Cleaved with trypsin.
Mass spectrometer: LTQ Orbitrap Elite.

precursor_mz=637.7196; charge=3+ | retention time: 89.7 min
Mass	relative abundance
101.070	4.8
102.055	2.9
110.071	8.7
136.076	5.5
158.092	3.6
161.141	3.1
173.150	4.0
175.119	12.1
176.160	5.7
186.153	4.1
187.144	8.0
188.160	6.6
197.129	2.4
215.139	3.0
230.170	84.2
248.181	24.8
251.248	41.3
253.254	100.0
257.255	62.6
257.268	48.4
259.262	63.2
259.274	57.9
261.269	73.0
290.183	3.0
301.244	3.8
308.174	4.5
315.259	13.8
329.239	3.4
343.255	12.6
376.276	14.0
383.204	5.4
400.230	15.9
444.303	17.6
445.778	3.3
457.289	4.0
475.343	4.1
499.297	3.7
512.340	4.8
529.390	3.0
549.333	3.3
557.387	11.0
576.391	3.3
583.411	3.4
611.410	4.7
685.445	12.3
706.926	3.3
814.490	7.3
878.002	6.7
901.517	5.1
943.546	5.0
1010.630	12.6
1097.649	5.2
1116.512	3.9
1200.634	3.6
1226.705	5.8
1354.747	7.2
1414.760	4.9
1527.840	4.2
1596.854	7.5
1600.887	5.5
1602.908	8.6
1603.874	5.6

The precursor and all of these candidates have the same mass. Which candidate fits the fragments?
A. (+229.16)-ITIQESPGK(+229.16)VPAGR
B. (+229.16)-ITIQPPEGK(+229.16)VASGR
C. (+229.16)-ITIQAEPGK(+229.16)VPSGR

It's A: (+229.16)-ITIQESPGK(+229.16)VPAGR. Matching b and y ions: 16 for A, 7 for B and 7 for C.

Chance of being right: 0.99
Explained peaks: 101.070 Q immonium, 102.055 E immonium, 158.092 y1-17, 175.119 y1, 230.170 cleaved tag, 315.259 a1, 343.255 b1, 383.204 y4-17, 400.230 y4, 444.303 b2, 457.289 y7^2+, 499.297 y5, 529.390 a3, 549.333 y9^2+, 557.387 b3, 685.445 b4, 706.926 b9^2+, 814.490 b5, 901.517 b6, 1010.630 y8, 1097.649 y9, 1226.705 y10, 1354.747 y11